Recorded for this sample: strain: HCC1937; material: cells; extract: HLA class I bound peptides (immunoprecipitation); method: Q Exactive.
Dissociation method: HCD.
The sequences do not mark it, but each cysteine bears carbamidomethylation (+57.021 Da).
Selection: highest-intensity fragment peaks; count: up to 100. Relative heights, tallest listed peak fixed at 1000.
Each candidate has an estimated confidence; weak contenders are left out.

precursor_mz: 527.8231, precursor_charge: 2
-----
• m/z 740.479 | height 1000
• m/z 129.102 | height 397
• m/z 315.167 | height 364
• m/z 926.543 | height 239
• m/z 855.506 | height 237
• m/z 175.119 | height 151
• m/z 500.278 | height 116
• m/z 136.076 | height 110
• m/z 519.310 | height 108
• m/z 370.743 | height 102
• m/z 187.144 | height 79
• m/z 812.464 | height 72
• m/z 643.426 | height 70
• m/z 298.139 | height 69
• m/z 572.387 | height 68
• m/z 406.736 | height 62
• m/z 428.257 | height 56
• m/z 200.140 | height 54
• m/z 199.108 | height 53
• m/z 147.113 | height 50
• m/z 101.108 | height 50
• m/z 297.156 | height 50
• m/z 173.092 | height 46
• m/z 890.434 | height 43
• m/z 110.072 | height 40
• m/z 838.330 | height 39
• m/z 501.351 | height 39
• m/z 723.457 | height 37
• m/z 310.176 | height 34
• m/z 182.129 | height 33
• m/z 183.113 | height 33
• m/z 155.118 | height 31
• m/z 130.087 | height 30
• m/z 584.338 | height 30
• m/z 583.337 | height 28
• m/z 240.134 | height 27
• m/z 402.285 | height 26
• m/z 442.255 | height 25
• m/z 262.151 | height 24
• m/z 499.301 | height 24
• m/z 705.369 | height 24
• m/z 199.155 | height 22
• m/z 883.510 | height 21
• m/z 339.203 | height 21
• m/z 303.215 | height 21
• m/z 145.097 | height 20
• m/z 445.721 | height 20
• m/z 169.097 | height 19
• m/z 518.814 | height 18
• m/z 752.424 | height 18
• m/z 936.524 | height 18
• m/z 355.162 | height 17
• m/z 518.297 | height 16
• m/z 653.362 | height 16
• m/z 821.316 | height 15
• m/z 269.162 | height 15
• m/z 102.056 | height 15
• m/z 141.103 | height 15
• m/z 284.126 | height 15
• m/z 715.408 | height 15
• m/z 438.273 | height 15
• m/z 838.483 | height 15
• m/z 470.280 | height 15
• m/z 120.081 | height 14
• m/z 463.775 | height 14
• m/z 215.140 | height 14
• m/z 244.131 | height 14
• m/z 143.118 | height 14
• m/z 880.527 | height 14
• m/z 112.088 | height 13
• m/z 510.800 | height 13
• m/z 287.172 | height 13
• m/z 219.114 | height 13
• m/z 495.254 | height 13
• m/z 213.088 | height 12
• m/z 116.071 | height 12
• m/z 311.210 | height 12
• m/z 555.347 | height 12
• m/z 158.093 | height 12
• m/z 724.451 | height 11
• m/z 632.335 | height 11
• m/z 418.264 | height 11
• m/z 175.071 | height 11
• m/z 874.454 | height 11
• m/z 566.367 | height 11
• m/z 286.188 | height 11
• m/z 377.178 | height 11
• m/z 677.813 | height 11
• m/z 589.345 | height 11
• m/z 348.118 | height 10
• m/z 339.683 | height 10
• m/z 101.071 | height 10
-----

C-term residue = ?
Residue: arginine (R).

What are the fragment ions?
y1 175.119; y2 303.215; y3 402.285; y4 501.351; y5 572.387; y6 643.426; y7 740.479; y7^2 370.743; y8 855.506; y8^2 428.257; y9 926.543; y9^2 463.775; b2 200.140; b3 315.167; b7 653.362; b8 752.424; b9 880.527; y1-NH3 158.093; y2-NH3 286.188; y7-NH3 723.457; y8-NH3 838.483; b2-H2O 182.129; b2-NH3 183.113; b3-H2O 297.156; b3-NH3 298.139; a1 101.108; a3 287.172; p-H2O^2 518.814; p-NH3^2 519.310; internal-PA-CO 141.103; internal-PA 169.097; internal-DP 213.088; internal-PAA 240.134; internal-ADP 284.126; internal-PAAV 339.203; internal-ADPA 355.162; internal-PAAVV 438.273; internal-PAAVVK 566.367; immonium R-NH3 112.088

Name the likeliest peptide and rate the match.
KADPAAVVKR [99%]

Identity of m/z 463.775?
m/z: 463.775 | Ion: y9^2 | Description: the last 9 residues (ADPAAVVKR), charge 2+